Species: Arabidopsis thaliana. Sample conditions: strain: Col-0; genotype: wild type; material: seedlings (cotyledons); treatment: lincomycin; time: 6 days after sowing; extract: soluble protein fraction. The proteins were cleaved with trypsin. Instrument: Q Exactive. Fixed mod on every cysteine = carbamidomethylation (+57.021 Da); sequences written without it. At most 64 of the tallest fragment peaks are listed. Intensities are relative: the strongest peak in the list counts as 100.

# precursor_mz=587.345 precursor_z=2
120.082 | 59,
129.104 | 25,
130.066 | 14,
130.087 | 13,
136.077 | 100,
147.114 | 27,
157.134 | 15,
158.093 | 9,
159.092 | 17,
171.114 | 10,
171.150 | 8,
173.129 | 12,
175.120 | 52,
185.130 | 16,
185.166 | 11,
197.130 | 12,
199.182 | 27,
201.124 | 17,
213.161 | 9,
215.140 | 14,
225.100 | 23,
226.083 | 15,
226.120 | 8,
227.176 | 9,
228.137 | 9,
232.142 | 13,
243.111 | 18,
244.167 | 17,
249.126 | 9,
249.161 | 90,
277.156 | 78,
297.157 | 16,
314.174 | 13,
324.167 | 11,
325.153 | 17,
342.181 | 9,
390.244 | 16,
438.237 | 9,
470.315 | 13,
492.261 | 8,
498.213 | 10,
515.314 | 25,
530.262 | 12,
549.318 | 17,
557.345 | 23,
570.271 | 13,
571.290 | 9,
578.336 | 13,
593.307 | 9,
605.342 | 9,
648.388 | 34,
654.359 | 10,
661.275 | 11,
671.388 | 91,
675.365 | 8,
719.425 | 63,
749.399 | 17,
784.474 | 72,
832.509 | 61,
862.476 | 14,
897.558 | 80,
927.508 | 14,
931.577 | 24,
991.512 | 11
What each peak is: {"175.12": "y1", "549.32": "y4", "648.39": "y5", "719.43": "y6", "832.51": "y7", "931.58": "y8", "243.11": "b2", "342.18": "b3", "158.09": "y1-17", "225.10": "b2-18", "226.08": "b2-17", "324.17": "b3-18", "325.15": "b3-17", "438.24": "b4-17", "578.34": "p-18^2", "120.08": "imm. F"}
Proposed sequence: QNVLAVQVFR (prob. 99%)
Modified residues: none
Chemical formula: C53H88N16O14
Explained intensity: 29%
Cleavages seen: 6 of 9
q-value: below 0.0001